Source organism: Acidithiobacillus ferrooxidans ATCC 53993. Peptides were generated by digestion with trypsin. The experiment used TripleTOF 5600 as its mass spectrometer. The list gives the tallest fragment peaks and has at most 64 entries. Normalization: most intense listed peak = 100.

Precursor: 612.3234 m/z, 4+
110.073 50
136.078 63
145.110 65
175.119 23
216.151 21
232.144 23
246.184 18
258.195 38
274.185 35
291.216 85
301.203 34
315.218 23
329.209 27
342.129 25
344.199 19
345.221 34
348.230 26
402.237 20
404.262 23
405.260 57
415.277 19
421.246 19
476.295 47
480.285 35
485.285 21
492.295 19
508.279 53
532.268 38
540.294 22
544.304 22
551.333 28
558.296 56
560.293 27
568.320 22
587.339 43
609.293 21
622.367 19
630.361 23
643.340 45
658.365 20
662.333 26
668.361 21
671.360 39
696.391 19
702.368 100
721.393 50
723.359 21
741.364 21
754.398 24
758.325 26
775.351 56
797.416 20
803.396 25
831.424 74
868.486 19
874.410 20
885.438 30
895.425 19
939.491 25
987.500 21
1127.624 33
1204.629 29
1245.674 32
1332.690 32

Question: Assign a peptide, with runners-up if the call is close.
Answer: (itraq4)-LYFQTAAHQQALPEDLAGGK(itraq4)
ID confidence: 0.99
Close rivals: none in contention

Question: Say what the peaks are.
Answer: [(110.073, "H immonium"), (136.078, "Y immonium"), (145.110, "cleaved tag"), (258.195, "b1"), (274.185, "y1-NH3"), (291.216, "y1"), (342.129, "int(PED)"), (344.199, "y6-NH3++"), (348.230, "y2"), (405.260, "y3"), (476.295, "y4"), (568.320, "b3"), (696.391, "b4"), (702.368, "b11++"), (754.398, "y13++"), (797.416, "b5"), (939.491, "b7"), (1204.629, "b9"), (1332.690, "b10")]